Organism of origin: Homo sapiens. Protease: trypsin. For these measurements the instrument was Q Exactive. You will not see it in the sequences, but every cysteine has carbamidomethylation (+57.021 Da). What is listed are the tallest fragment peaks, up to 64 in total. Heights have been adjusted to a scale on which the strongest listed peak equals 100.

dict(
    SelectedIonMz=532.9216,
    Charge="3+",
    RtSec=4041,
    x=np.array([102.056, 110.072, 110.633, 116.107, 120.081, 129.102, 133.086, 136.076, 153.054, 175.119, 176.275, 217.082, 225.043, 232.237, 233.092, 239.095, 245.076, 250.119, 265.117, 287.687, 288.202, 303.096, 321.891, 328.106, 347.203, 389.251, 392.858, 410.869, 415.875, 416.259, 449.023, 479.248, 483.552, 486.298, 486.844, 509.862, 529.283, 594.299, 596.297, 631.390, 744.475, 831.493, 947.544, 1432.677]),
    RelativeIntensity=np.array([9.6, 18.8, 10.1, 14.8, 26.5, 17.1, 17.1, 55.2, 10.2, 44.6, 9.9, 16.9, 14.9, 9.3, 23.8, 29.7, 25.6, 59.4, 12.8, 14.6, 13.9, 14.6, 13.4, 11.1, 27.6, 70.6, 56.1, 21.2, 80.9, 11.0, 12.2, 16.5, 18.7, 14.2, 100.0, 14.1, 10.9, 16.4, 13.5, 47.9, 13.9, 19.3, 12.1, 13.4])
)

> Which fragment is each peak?
mz,ion
175.12,y1
288.20,y2
389.25,y3
631.39,y4
744.48,y5
831.49,y6
416.26,y6^2+
529.28,y8-H2O^2+
250.12,a2
102.06,imm E
136.08,imm Y

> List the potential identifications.
NYEDEDSLK[GG]TLR [0.99]

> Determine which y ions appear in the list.
y1, y2, y3, y4, y5 and y6.